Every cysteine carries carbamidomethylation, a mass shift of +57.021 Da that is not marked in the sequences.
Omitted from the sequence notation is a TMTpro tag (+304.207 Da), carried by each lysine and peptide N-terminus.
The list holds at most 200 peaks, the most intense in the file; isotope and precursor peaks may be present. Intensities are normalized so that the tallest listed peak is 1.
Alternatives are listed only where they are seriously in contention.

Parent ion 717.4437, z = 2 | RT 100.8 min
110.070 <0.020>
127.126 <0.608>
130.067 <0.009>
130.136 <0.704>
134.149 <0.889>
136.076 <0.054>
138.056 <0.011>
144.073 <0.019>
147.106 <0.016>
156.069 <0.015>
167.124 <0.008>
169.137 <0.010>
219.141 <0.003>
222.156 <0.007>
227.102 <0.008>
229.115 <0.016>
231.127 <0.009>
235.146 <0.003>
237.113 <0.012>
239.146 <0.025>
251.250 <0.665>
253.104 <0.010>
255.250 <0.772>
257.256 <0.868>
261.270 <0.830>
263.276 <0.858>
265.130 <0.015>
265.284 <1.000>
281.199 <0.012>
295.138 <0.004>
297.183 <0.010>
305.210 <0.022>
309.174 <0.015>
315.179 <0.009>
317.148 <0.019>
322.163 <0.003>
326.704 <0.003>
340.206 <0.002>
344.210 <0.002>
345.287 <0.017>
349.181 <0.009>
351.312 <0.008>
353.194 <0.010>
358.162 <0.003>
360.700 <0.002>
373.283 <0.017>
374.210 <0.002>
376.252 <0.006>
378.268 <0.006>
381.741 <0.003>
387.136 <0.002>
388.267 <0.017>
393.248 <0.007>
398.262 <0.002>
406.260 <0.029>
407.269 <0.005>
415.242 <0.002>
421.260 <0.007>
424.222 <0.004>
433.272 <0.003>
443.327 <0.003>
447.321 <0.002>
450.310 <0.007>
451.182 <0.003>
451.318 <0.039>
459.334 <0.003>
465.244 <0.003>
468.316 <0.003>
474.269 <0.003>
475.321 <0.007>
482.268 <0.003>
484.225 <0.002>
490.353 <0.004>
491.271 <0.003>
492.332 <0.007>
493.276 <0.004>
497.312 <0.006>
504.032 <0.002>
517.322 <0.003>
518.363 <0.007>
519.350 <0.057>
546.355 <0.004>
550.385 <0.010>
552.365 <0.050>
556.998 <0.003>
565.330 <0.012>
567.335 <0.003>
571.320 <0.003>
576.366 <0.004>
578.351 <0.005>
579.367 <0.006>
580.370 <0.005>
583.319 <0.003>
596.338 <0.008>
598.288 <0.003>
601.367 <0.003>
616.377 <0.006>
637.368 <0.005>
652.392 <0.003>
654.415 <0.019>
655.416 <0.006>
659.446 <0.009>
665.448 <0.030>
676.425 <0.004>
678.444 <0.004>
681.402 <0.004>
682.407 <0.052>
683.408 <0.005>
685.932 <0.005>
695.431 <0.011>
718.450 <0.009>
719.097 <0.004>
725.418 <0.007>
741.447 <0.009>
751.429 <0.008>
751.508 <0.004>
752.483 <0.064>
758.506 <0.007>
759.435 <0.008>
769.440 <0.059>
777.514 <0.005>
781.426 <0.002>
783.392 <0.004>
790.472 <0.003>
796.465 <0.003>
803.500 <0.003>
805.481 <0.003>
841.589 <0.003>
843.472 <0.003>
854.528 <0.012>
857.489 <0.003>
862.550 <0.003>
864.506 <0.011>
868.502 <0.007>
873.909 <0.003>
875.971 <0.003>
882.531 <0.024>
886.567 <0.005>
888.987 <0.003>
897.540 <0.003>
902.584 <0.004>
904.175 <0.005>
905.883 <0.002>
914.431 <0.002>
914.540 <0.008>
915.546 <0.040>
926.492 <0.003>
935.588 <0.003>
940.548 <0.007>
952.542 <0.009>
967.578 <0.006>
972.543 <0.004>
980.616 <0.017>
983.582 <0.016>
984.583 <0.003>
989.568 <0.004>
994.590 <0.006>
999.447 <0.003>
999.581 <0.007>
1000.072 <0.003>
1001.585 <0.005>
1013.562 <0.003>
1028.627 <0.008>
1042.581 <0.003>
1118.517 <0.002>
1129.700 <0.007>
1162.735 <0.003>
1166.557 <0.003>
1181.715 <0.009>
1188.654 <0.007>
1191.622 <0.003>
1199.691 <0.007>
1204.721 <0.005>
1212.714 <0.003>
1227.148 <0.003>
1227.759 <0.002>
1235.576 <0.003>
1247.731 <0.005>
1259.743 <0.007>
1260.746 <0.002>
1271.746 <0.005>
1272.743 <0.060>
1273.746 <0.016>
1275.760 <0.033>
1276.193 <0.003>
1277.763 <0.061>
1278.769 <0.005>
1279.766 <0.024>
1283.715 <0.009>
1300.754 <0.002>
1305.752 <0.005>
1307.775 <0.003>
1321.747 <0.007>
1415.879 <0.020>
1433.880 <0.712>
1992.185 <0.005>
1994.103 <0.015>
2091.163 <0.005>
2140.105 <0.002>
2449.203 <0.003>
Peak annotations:
ion	m/z
y1	451.318
y2	552.365
y3	665.448
y4	752.483
y5	915.546
y6	1028.627
b1	406.260
b2	519.350
b3	682.407
b4	769.440
b5	882.531
b6	983.582
y5-H2O	897.540
b4-H2O	751.429
b5-H2O	864.506
a1	378.268
a3	654.415
a4	741.447
a5	854.528
precursor	1433.880
imm(Y)	136.076
reporter	127.126
reporter	130.136
reporter	134.149
a3 M+1	655.416
b3 M+1	683.408
b6 M+1	984.583
Best hit: TLYSLTK
How sure: 90%
Modified residues: only the fixed ones
Calculated monoisotopic mass: 1432.8787 Da
Error: -4.1 ppm
Bonds covered: 6 of 6
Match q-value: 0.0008
Order not fixed by the main ion series: none

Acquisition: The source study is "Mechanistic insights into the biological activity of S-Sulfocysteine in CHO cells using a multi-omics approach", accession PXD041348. The material is from Cricetulus griseus. Sample conditions: run type: fraction series; strain: CHO-K1 GS; material: cells; extract: tryptic peptides, high pH reversed-phase fraction; fraction: fraction 4. Enzymatic digestion was performed using trypsin. Which instrument? timsTOF Pro.